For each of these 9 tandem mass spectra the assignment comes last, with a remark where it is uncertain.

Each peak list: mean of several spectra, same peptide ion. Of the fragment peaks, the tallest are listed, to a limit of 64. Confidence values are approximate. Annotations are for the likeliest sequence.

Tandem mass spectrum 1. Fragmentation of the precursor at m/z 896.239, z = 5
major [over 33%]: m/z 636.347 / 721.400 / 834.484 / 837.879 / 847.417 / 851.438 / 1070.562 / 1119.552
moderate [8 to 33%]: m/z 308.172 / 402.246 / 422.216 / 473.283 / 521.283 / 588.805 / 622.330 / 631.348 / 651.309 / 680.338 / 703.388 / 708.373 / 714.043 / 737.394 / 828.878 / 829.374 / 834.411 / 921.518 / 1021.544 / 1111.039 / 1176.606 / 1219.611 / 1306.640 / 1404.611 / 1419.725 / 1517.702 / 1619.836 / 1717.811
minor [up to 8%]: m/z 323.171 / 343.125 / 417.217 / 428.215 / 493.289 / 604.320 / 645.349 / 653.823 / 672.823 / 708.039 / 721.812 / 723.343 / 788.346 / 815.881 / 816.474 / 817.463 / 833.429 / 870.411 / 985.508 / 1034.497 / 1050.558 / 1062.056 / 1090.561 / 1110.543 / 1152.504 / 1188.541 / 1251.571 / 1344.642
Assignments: 721.40 b7; 834.48 b8; 521.28 b5; 703.39 b7-H2O; 622.33 b6; 422.22 b4; 588.81 b12-H3PO4++; 1111.04 b20++ isotope; 308.17 b3; 921.52 b9; 1176.61 b12-H3PO4; 604.32 b6-H2O; 1110.54 b20++; 816.47 b8-H2O; 1050.56 b10; 493.29 a5; 645.35 b13-H3PO4++; 817.46 b8-NH3
Candidate sequences:
* LGHNVTVISES[Phospho]GINTYAQVRELSHFANGFLIGSALMAHDDL	55%
* LGHNVTVISESGINTYAQVRELSHFANGFLIGS[Phospho]ALMAHDDL	25%
* other	20%
These differ only in where the modification sits.

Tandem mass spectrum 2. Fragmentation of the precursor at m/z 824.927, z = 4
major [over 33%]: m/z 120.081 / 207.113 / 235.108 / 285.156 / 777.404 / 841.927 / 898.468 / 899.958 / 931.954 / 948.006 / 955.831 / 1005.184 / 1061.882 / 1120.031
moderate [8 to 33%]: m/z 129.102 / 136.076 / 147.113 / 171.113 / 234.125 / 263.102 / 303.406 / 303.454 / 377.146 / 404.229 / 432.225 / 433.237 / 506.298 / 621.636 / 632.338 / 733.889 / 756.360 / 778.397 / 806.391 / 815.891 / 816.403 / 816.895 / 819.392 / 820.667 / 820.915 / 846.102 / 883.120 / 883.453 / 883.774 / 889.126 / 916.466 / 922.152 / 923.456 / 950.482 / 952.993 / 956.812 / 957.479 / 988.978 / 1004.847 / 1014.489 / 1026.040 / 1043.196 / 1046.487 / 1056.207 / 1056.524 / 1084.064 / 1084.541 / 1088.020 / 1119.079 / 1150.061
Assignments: 898.47 y17++; 120.08 immonium F; 841.93 y16++; 955.83 y28+++; 948.01 y18++; 1005.18 y29+++ isotope; 1061.88 y31+++; 285.16 b3; 777.40 y15++; 922.15 y27+++; 889.13 y26+++; 404.23 a4; 129.10 y1-H2O; 1004.85 y29+++; 1119.08 y22++; 632.34 b6; 733.89 y14++; 820.92 precursor-NH3++++ isotope; 171.11 b2; 1026.04 y20++; 820.67 precursor-NH3++++; 147.11 y1; 846.10 y25+++; 432.23 b4; 756.36 y7; 433.24 y4
Candidate sequences:
* LGNFTVENGKADGVVLESGGRLDVLEGHSAQK	99%
Calculated monoisotopic mass: 3295.6797 Da | Cleavages seen: 17 of 31

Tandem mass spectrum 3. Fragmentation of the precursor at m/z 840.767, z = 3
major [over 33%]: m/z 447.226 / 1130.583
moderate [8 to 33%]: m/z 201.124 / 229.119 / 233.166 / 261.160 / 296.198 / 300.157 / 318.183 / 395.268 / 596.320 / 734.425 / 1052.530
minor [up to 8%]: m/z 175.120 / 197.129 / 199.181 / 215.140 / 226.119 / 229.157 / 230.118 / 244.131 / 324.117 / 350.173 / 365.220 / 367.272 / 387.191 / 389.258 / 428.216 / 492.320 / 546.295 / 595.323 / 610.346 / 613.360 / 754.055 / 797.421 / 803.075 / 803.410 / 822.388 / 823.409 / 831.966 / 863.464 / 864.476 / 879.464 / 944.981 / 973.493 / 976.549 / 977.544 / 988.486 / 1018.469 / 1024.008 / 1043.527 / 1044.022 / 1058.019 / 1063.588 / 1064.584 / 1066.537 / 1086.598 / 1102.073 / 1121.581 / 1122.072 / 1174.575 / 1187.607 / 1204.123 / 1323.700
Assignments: 1130.58 b21++; 1052.53 y19++; 233.17 a2; 318.18 b3; 261.16 b2; 803.41 y22+++ isotope; 973.49 y17++; 244.13 y2-NH3; 1122.07 b21-NH3++; 1204.12 y22++; 1044.02 y19-NH3++; 803.08 y22+++; 1102.07 y20++; 1121.58 b21-H2O++; 1024.01 y18++; 1086.60 y9; 754.06 y21+++; 428.22 internal EALN; 1043.53 y19-H2O++; 1187.61 b22++; 944.98 y16++; 879.46 y15++
Candidate sequences:
* LFGVGTGMGLRTEDNELREALNK	99%
Calculated monoisotopic mass: 2519.2802 Da | Cleavages seen: 11 of 22

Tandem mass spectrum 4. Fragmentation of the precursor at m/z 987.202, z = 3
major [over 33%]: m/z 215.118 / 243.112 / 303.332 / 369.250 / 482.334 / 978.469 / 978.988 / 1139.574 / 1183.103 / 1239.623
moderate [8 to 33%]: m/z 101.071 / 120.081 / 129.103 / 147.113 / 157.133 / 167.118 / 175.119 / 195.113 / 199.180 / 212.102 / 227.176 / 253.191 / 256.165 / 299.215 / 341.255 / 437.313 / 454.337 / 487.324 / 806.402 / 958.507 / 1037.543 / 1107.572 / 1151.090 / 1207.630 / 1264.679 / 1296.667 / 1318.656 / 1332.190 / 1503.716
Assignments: 369.25 b4; 1183.10 y22++; 1239.62 y23++; 482.33 b5; 1139.57 y21++; 120.08 immonium F; 1151.09 y22-CH4SO++; 1207.63 y23-CH4SO++; 1037.54 y19++; 129.10 y1-H2O; 1107.57 y21-CH4SO++; 341.26 y3-H2O; 147.11 y1; 157.13 a2; 256.17 internal ALA; 454.34 a5; 167.12 b2-H2O; 487.32 y5; 958.51 y17++; 101.07 immonium Q
Candidate sequences:
* LALAILSGM[Oxidation]SAQQFVNAVEREEVGALVK	90%
Calculated monoisotopic mass: 2958.5848 Da | Cleavages seen: 8 of 27

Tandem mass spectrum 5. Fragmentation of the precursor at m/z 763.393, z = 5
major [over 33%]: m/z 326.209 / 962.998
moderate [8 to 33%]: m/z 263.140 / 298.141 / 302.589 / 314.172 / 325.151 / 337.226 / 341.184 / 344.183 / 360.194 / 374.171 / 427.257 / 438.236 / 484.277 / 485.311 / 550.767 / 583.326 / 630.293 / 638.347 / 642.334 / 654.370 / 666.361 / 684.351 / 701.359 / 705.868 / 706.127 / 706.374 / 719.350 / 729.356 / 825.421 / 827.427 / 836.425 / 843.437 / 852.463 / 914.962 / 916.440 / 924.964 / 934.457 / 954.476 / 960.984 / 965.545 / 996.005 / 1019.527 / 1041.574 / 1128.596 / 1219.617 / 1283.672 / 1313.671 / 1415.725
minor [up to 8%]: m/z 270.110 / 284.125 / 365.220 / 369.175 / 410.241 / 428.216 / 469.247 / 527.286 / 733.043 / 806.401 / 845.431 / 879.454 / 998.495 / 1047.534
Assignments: 963.00 y19++; 934.46 b9; 485.31 y5; 630.29 internal PDGVFN; 642.33 y19+++; 852.46 y8; 344.18 internal LTE; 836.43 y16++; 954.48 y19-NH3++; 314.17 b3; 965.55 y9; 427.26 b4; 916.44 b9-H2O; 1415.73 b14; 827.43 y16-H2O++; 1047.53 b10; 270.11 internal PDG; 369.18 internal PDGV; 806.40 b7
Candidate sequences:
* LAEIYSEAGLPDGVFNVLPGVGAETGQYLTEHPGIAK	70%
* LAEIYSEAGLPN[Deamidated]GVFNVLPGVGAETGQYLTEHPGIAK	20%

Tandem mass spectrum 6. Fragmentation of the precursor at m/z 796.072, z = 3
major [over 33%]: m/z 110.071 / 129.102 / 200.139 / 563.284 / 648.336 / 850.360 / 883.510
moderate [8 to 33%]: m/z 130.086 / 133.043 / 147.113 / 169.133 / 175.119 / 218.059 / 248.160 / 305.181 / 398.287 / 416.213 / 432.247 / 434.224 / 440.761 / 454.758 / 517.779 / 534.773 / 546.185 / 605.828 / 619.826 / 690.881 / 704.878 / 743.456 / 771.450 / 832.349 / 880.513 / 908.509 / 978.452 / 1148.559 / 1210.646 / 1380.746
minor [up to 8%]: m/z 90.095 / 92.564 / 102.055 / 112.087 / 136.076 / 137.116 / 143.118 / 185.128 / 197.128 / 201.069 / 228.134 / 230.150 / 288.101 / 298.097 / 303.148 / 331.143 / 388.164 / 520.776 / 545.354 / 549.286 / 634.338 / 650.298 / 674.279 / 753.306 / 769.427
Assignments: 129.10 y1-H2O; 850.36 y8; 110.07 immonium H; 648.34 b11++; 147.11 y1; 771.45 b6; 978.45 y9; 305.18 y3; 454.76 b7++; 130.09 y1-NH3; 908.51 b7; 832.35 y8-H2O; 1148.56 y11; 434.22 y4; 534.77 b8++; 619.83 b10++; 704.88 b12++; 880.51 a7; 398.29 b3; 248.16 y2; 546.19 internal PCSEE; 743.46 a6; 416.21 y4-H2O; 133.04 immonium C(cam); 218.06 internal C[Carbamidomethyl]G; 545.35 b4; 650.30 y6; 753.31 y7; 201.07 internal PC; 228.13 internal GIG; 331.14 internal C[Carbamidomethyl]GI; 288.10 internal PCS; 388.16 internal C[Carbamidomethyl]GIG; 298.10 internal HC[Carbamidomethyl]; 230.15 y2-H2O; 112.09 immonium R-NH3; 102.06 immonium E
Candidate sequences:
* KIRFPEHC[Carbamidomethyl]GIGIKPCSEEGTK	99%
Calculated monoisotopic mass: 2385.1933 Da | Cleavages seen: 15 of 20

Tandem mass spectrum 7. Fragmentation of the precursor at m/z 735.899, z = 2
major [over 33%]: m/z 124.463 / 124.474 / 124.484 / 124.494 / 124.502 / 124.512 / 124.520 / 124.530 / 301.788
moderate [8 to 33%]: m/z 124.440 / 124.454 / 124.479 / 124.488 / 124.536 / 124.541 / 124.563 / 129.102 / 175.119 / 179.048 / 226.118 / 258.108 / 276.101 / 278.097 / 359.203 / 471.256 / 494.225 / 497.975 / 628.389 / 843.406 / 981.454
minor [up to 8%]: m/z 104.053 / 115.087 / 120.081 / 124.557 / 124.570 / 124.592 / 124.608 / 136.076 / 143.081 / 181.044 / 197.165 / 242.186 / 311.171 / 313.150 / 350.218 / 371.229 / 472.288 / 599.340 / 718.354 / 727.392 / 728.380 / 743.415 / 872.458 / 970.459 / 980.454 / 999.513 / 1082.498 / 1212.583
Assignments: 175.12 y1; 628.39 y5; 359.20 y3; 843.41 b7; 599.34 b5; 727.39 precursor-NH3++; 472.29 y4; 872.46 y7; 1212.58 y10-NH3; 371.23 b3; 970.46 y8-NH3; 242.19 b2; 728.38 b6; 999.51 b8; 743.42 y6
Candidate sequences:
* KIEIDEDRLPSR	90%
Calculated monoisotopic mass: 1469.7838 Da | Cleavages seen: 8 of 11

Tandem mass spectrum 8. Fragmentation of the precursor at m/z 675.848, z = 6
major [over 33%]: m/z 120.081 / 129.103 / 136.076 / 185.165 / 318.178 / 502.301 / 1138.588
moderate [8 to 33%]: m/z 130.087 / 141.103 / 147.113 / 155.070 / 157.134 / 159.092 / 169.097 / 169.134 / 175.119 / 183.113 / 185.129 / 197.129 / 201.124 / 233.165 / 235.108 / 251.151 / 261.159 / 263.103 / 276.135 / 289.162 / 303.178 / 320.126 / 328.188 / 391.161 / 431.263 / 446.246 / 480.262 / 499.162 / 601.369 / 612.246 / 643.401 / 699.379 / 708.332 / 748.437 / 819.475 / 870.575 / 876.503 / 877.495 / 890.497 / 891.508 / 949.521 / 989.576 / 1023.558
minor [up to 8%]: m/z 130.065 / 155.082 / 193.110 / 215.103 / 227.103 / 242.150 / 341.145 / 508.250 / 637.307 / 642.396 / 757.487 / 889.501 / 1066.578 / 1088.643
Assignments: 120.08 immonium F; 318.18 internal LFG; 136.08 immonium Y; 699.38 y6; 175.12 y1; 328.19 internal DVL; 261.16 b2; 233.17 a2; 303.18 y2; 949.52 y8; 1066.58 b9
Candidate sequences:
* LFLTHGHLFGPEN[Deamidated]LPALN[Deamidated]QN[Deamidated]DVLVYGHTHLPVAEQR	60%
* other	40%

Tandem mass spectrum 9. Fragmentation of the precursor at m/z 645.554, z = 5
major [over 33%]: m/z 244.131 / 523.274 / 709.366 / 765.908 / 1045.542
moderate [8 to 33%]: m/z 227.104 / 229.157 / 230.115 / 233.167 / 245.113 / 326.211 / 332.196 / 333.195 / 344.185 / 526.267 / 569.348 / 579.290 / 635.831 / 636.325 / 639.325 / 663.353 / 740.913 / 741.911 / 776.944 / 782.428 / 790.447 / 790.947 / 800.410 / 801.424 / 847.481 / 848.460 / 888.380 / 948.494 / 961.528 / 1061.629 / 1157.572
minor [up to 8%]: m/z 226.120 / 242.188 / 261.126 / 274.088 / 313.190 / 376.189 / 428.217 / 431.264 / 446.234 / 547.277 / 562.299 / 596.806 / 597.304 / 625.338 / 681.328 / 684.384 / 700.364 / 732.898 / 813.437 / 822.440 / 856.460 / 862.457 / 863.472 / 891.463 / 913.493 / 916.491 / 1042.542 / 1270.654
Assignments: 765.91 y14++; 709.37 y13++; 635.83 y12++; 790.95 b15++; 800.41 y8; 636.33 y12++ isotope; 579.29 y11++; 801.42 y8 isotope; 1157.57 y11; 663.35 y7; 332.20 y4; 847.48 b16++; 913.49 y9; 376.19 internal FID; 1270.65 y12; 431.26 y5; 813.44 y15-H2O++; 1042.54 y10; 684.38 b13++; 700.36 y13-H2O++; 822.44 y15++; 562.30 y6; 863.47 y16-NH3++; 242.19 b2; 732.90 b14-NH3++
Candidate sequences:
* LKGVLN[Deamidated]DLAKQEGNVILFIDELHTMVGAGK	80%
* LKGVLNDLAKQEGN[Deamidated]VILFIDELHTMVGAGK	10%
These differ only in where the modification sits.

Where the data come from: Sample origin: Escherichia coli. Fragmentation by HCD.